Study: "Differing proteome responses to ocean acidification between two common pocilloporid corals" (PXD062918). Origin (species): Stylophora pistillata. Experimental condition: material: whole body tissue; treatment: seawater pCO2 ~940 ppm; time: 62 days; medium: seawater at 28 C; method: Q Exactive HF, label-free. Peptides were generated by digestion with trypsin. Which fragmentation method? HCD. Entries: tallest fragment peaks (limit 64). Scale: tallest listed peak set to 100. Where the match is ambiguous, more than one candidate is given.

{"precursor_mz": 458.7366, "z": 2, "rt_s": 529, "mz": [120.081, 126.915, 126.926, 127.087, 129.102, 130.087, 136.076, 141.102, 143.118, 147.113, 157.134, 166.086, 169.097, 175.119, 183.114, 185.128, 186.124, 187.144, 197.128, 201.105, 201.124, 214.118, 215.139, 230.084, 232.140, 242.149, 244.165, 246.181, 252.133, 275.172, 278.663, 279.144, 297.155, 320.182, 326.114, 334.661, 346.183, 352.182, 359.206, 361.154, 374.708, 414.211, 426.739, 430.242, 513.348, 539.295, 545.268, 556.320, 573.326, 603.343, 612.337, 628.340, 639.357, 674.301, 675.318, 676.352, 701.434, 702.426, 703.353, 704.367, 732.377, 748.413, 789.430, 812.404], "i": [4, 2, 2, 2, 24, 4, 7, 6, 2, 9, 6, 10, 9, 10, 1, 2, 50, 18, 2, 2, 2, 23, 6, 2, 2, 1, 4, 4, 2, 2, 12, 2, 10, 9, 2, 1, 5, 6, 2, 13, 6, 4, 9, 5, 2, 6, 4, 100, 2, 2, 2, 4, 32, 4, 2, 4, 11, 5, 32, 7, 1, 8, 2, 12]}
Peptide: NVM(ox)PLNGR
Assignment confidence: confident, 98%
Mass error: -1.1 ppm
Matched intensity: 59%
Protein: Carbonic anhydrase (CA15, A0A1B0YD48)
Protein positions: 306-313
Neutral mass: 915.459 Da
Stretches of unproven order: N1-V2, P4-L5
Fragment annotation:
- y1, 175.119
- y2, 232.140
- y3, 346.183
- y5, 556.320
- y5²⁺, 278.663
- y6, 703.353
- y6²⁺, 352.182
- b2, 214.118
- b3, 361.154
- y5-NH3, 539.295
- y6-CH4SO, 639.357
- y6-CH4SO²⁺, 320.182
- b3-CH4SO, 297.155
- a2, 186.124
- p-CH4SO²⁺, 426.739